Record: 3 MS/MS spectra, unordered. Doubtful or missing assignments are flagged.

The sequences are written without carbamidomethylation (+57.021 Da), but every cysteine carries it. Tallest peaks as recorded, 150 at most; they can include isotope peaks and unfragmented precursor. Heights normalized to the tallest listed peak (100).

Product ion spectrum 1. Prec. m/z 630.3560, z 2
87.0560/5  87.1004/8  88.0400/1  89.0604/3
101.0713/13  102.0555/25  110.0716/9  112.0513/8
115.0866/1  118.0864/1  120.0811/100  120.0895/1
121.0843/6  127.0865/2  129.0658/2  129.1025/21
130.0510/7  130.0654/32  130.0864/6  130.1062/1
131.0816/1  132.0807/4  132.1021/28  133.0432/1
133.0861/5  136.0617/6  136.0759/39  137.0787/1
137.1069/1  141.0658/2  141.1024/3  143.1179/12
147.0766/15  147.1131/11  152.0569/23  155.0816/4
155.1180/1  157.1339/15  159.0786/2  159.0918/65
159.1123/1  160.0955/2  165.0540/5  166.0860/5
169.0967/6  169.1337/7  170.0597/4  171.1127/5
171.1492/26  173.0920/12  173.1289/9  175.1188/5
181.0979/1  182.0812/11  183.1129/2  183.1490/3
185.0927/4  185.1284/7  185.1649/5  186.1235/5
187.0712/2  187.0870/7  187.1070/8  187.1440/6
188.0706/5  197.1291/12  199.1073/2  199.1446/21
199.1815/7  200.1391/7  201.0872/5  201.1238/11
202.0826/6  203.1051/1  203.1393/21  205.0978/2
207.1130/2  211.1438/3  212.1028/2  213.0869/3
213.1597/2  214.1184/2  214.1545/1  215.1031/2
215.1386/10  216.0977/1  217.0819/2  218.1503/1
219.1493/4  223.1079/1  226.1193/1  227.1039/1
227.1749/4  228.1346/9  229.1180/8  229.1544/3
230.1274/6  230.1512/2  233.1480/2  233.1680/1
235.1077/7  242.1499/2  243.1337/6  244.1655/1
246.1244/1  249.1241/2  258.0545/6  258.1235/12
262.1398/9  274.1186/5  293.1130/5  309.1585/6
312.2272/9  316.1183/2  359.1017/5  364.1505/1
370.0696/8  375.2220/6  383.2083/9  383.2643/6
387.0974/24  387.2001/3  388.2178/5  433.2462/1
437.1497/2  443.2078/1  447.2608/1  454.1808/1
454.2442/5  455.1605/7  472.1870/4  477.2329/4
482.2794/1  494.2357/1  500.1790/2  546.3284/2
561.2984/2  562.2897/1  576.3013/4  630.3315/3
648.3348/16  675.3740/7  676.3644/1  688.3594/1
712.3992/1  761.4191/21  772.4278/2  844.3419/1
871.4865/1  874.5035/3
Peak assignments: y1 +I at 132.1021 | y2 +A at 203.1393 | b2 +VV at 199.1446 | b3 +L at 312.2272 | b4 +A at 383.2643 | b5 +Y at 546.3284 | b6 +E at 675.3740 | b7 +P at 772.4278 | b8 +V at 871.4865 | y2-H2O at 185.1284 | a2 at 171.1492 | internal-AYE at 364.1505 | internal-PVW at 383.2083 | internal-VLAY at 447.2608 | internal-PVWA at 454.2442 | internal-LAYE at 477.2329 | E immonium at 102.0555 | Y immonium at 136.0759 | W immonium at 159.0918 | Y immonium M+1 at 137.0787 | W immonium M+1 at 160.0955
Ranking:
- VVLAYEPVWAI 0.70
Measured neutral mass: 1258.697 Da

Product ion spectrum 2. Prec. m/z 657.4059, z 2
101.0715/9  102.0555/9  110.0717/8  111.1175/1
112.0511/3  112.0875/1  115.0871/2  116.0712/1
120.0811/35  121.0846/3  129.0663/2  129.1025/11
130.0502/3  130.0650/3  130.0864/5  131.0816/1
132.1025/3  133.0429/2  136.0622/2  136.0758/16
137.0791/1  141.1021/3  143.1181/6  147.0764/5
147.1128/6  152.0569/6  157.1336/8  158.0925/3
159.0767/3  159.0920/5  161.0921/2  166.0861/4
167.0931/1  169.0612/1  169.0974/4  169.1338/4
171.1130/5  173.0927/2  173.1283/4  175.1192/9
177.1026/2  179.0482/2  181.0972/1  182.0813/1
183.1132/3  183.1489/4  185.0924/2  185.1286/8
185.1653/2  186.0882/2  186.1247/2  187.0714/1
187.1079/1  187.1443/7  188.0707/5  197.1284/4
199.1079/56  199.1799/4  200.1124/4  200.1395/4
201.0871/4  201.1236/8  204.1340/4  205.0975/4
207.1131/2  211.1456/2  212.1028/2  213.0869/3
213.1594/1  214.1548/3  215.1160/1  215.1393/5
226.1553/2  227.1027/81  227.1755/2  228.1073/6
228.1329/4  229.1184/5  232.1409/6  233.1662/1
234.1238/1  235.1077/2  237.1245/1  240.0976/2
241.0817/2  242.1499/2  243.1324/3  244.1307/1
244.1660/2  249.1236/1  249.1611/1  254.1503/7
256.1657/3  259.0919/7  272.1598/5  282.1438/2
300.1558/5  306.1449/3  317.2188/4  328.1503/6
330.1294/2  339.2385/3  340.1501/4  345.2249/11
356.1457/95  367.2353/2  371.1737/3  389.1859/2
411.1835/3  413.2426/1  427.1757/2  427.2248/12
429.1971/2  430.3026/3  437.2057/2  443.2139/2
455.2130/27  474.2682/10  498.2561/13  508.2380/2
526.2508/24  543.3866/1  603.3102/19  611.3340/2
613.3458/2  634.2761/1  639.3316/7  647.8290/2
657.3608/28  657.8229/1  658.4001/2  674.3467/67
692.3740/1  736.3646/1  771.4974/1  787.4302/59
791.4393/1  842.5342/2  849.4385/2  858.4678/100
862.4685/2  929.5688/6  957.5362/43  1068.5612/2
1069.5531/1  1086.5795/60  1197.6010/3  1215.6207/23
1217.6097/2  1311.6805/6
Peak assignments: no assignments
Ranking: unassigned
Measured neutral mass: 1312.797 Da

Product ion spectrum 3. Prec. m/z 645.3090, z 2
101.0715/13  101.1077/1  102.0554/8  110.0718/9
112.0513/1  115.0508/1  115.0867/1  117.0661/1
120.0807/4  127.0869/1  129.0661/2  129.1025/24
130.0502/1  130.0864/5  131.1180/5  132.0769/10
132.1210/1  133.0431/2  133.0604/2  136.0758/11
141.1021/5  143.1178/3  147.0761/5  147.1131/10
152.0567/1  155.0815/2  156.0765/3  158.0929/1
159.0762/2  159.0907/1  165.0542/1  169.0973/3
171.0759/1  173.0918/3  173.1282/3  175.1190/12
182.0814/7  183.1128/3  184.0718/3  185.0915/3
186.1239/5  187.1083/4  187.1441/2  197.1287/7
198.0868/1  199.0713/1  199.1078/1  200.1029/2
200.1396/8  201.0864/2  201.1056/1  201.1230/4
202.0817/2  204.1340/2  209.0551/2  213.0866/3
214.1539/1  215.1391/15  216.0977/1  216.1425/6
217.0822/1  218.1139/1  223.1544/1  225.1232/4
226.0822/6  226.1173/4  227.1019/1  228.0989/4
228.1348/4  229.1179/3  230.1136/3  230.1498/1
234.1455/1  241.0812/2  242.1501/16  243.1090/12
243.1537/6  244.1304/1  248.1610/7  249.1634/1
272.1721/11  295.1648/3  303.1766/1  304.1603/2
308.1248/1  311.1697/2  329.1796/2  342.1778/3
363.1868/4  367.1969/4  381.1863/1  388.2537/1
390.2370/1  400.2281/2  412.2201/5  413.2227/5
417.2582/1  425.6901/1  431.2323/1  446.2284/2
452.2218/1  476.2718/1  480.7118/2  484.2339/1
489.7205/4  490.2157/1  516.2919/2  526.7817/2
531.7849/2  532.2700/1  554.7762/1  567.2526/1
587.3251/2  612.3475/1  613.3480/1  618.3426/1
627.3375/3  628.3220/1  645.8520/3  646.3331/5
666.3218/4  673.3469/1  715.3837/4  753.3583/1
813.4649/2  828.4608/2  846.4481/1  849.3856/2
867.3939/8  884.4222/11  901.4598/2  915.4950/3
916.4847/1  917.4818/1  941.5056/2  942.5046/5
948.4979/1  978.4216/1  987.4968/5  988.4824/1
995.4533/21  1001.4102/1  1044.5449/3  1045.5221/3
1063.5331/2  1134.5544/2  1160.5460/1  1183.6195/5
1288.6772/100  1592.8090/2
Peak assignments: y1 +Y at 182.0814 | y2 +L at 295.1648 | b2 +KD at 244.1304 | b3 +H at 381.1863 | b4 +A at 452.2218 | b5 +D at 567.2526 | b6 +V at 666.3218 | b7 +S at 753.3583 | b8 +N at 867.3939 | b9 +Q at 995.4533 | b10^2+ +L at 554.7762 | b2-H2O at 226.1173 | b2-NH3 at 227.1019 | b8-H2O at 849.3856 | b8-NH3^2+ at 425.6901 | b9-NH3 at 978.4216 | b9-NH3^2+ at 489.7205 | a1 at 101.1077 | Q immonium at 101.0715 | H immonium at 110.0718 | Y immonium at 136.0758
Ranking:
- KDHADVSNQLY 0.85
Modified residues: none | Formula: C55H84N16O20 | Calculated monoisotopic mass: 1288.6048 Da | Error: -1.0 ppm | Taxon: Mus musculus | Measured neutral mass: 1288.603 Da | Termini: one end was not made by the enzyme

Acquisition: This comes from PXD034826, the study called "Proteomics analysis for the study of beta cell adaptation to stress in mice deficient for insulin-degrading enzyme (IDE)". The sample under study is from Mus musculus. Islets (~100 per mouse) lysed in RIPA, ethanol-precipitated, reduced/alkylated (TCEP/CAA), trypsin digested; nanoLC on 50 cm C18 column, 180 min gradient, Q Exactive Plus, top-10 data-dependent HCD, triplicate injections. The digestion used trypsin. Where isotope peaks gave a fragment's charge, it was converted to its singly charged m/z.